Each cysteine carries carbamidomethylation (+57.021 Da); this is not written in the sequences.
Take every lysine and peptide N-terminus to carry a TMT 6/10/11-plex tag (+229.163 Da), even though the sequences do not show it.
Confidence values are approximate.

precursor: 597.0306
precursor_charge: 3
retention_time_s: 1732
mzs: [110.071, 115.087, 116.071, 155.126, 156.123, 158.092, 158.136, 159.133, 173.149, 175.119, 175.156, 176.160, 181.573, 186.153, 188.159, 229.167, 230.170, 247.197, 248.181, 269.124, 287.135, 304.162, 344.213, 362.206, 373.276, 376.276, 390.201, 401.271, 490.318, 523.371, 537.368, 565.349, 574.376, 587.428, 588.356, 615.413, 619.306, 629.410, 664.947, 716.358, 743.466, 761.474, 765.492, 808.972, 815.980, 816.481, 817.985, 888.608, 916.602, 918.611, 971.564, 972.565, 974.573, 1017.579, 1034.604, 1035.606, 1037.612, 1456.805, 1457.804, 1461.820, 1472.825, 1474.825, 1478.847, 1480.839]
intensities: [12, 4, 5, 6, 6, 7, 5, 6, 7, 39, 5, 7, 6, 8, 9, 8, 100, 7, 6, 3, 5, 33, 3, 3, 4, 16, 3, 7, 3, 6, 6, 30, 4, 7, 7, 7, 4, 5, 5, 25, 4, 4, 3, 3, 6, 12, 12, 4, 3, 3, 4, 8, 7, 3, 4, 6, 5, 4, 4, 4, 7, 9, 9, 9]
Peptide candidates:
- KKEPSVEER [firm]
PTMs: only the fixed ones
Chemical formula: C70[13C]12H140N17[15N]3O23
Error: -0.8 ppm
From protein: Hepatoma-derived growth factor-related protein 2 (Hdgfl2, Q3UMU9)
Residues: 462-470
Protein's organism: Mus musculus
Precursor neutral mass: 1788.070 Da
Order not shown by the fragments: K2-E3, V6-E7
Peak identities: y1-17 (158.092), y1 (175.119), tag ion (230.170), y2-17 (287.135), y2 (304.162), b3^2 (537.368), b1 (587.428), y5 (619.306), b5^2 (629.410), y6 (716.358), b7^2 (743.466)

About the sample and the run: Source organism: Mus musculus. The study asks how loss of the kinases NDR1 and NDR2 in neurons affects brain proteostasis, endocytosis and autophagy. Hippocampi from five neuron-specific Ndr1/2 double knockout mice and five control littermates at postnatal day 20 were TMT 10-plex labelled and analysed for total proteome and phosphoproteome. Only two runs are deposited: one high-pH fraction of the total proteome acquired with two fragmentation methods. Hippocampus lysis, trypsin digestion, TMT 10-plex labelling, pooling, C18 cleanup, sequential TiO2/Fe-NTA phosphoenrichment (flow-through for total proteome), high-pH reversed-phase fractionation; DDA on Orbitrap Eclipse with HCD MS2 or SPS MS3. Sample details: strain: C57BL/6J background; material: hippocampus; time: postnatal day 20; extract: total proteome (phospho-enrichment flow-through), high-pH reversed-phase fraction; tmt mix: 5 control and 5 Ndr1/2 double knockout hippocampi; fraction: high-pH fraction 4. The protein sample was treated with trypsin for digestion. Acquisition: HCD on Orbitrap Eclipse.